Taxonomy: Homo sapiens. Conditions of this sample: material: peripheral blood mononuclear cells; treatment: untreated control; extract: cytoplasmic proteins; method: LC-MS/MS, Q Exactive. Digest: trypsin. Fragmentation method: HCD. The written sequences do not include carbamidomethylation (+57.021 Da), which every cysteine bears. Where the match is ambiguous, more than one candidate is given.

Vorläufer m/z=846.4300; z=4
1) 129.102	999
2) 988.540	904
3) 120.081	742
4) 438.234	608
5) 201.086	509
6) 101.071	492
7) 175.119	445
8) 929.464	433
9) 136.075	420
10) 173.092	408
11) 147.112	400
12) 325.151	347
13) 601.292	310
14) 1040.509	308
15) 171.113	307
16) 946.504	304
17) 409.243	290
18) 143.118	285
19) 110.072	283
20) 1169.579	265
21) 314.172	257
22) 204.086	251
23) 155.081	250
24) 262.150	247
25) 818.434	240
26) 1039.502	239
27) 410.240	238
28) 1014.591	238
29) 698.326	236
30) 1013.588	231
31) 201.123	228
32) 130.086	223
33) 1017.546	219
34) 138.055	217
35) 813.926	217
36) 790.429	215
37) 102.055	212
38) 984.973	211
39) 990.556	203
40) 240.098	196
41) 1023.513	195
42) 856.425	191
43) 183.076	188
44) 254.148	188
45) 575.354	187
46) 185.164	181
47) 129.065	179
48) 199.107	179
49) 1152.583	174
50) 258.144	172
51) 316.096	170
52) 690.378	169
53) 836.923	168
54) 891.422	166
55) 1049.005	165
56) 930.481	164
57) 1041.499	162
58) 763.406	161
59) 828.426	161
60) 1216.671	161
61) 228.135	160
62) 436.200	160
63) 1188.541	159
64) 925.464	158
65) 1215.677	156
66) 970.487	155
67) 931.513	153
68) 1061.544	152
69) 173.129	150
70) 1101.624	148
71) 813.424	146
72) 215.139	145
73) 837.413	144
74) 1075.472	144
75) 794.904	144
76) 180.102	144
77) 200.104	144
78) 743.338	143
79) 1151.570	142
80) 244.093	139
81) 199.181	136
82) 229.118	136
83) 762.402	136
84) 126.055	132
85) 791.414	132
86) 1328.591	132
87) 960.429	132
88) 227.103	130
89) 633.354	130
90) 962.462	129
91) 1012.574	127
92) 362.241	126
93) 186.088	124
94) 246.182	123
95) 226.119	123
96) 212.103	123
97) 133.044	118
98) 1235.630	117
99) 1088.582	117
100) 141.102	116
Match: EALLAQREEEVQQGQQDLEKEREELQQK isolated at M+1
P(correct): 0.60
Close rivals: none of these, probability 0.40
Annotated peaks: 147.112: y1+, 836.923: y13++, 929.464: y15++, 1023.513: y25+++, 201.086: b2+, 314.172: b3+, 1169.579: b10+, 129.102: y1-H2O+, 130.086: y1-NH3+, 258.144: y2-NH3+, 828.426: y13-NH3++, 984.973: y16-NH3++, 1049.005: y17-NH3++, 183.076: b2-H2O+, 409.243: b4-H2O+, 1151.570: b10-H2O+, 102.055: a1+, 173.092: a2+, 101.071: imm. Q, 1152.583: b10-H2O+ M+1